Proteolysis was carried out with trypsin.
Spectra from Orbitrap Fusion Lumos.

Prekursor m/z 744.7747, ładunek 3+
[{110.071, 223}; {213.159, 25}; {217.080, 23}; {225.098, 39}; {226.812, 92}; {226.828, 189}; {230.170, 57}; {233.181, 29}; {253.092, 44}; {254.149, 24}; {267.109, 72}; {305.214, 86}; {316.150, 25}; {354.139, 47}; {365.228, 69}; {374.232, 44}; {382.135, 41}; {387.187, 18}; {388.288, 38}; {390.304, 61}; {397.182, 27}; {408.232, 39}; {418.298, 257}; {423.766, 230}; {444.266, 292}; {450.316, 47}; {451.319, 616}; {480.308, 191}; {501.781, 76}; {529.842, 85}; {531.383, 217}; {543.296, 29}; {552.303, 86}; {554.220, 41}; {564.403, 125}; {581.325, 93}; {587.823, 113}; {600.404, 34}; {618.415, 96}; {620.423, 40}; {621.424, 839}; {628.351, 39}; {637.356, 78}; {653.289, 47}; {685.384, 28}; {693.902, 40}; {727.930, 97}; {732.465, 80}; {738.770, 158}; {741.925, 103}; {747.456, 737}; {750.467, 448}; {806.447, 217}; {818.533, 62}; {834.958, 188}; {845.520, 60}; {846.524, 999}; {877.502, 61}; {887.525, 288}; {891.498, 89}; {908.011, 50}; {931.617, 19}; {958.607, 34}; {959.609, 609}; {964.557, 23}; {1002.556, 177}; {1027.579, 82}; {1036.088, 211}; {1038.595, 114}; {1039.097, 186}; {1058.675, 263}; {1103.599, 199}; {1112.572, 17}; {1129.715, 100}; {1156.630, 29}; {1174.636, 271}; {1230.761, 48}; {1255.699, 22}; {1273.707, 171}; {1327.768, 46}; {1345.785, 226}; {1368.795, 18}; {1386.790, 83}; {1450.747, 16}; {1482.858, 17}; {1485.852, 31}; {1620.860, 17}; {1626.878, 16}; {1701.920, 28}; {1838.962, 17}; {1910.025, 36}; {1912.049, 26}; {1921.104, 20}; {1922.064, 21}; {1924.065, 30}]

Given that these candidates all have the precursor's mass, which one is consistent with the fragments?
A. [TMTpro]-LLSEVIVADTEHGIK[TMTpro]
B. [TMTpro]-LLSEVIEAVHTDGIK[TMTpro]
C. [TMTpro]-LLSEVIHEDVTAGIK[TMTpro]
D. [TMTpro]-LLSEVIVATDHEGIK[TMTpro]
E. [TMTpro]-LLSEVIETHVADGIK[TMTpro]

Result: D, [TMTpro]-LLSEVIVATDHEGIK[TMTpro].

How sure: very strong
Explained peaks:
mz,ion
110.071,imm. H
213.159,internal-VI
217.080,internal-SE
225.098,internal-DH-CO
253.092,internal-DH
267.109,internal-HE
305.214,tag ion
316.150,internal-SEV
354.139,internal-TDH
382.135,internal-DHE
387.187,internal-VATD
390.304,a1
418.298,b1
444.266,y5(2+)
451.319,y1
501.781,y6(2+)
531.383,b2
543.296,y7-H2O(2+)
552.303,y7(2+)
564.403,y2
587.823,y8(2+)
600.404,b3-H2O
618.415,b3
621.424,y3
628.351,y9-H2O(2+)
637.356,y9(2+)
685.384,y10-NH3(2+)
693.902,y10(2+)
738.770,parent-H2O(3+)
741.925,b11(2+)
747.456,b4
750.467,y4
806.447,b12(2+)
818.533,a5
834.958,b13(2+)
846.524,b5
887.525,y5
891.498,b14(2+)
908.011,y14(2+)
931.617,a6
959.609,b6
1002.556,y6
1058.675,b7
1103.599,y7
1129.715,b8
1156.630,y8-H2O
1174.636,y8
1230.761,b9
1255.699,y9-H2O
1273.707,y9
1327.768,b10-H2O
1345.785,b10
1386.790,y10
1482.858,b11
1485.852,y11
1701.920,y13